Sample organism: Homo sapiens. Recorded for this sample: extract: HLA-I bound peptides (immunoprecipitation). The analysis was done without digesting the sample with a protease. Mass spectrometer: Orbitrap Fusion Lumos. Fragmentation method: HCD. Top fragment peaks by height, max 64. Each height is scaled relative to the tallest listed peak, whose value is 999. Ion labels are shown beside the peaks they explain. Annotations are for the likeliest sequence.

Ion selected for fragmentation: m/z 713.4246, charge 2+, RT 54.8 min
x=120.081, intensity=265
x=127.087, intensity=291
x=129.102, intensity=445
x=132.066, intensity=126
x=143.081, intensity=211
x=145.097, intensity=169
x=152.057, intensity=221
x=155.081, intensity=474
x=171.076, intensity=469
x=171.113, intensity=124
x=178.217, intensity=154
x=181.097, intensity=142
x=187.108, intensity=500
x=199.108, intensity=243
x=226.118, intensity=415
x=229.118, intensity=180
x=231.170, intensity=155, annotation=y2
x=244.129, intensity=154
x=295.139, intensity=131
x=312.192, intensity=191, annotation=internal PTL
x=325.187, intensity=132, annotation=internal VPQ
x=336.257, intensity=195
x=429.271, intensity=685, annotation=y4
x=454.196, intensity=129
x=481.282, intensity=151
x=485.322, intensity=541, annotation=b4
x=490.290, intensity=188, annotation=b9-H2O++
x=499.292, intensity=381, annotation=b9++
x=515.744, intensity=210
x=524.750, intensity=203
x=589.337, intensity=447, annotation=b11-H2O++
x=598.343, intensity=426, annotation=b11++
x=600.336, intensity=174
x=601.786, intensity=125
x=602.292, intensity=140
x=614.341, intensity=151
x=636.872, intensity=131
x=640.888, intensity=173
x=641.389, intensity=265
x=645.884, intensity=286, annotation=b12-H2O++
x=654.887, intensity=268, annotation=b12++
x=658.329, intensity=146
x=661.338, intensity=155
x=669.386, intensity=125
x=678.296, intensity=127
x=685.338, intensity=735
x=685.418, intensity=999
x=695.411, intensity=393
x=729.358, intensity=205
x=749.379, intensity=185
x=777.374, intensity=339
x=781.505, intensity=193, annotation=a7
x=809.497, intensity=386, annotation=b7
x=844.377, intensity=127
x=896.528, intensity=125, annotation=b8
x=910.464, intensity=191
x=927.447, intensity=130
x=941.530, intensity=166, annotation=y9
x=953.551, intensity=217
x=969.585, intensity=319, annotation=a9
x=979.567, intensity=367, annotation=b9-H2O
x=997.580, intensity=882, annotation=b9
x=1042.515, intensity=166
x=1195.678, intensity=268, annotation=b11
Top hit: TRKVPQVSTPTLV 99%
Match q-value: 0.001
Observed mass: 1424.835 Da
Stretches of unproven order: T1-V4, P5-V7, P10-T11